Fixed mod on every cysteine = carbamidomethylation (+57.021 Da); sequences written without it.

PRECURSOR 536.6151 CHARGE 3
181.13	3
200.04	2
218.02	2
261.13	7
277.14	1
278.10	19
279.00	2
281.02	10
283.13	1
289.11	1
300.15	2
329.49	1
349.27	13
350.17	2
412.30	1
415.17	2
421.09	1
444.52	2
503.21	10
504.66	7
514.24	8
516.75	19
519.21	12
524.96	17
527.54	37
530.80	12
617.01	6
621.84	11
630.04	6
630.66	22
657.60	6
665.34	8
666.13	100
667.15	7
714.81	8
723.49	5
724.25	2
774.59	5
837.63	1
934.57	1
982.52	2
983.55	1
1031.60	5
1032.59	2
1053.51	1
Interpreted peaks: {"y11^2+ or b11^2+": 666.13, "b10^2+": 630.66, "b2 or y2": 278.10, "y9^2+": 516.75, "y3": 349.27, "precursor-H2O^3+": 530.80, "y9": 1031.60, "y12^2+": 723.49, "y1": 181.13, "y9 M+1": 1032.59, "b3": 415.17, "y3 M+1": 350.17}
Likeliest peptide: R[+6.0201]DHR[+6.0201]PPCAQEAPR[+6.0201], confident, 99%
PTMs: a heavy SILAC label on R1, a heavy SILAC label on R4 and a heavy SILAC label on R13; Formula: C46[13C]18H104N26O20S; Calculated monoisotopic mass: 1606.8245 Da; Precursor error: -0.6 ppm; Intensity explained: 52%; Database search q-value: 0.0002; Source protein: Sequestosome-1 (SQSTM1, Q13501); Order taken from the database: D2-H3, P5-E10, A11-P12

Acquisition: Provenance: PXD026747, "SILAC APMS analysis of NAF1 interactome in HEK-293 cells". Taxon: Homo sapiens. The sample: strain: Flp-In T-REx 293; material: cells; time: 3 h induction. Peptides were generated by digestion with trypsin. Note that the instrument was LTQ Orbitrap Elite. Fragments were measured at unit resolution, so match them within 0.5 m/z.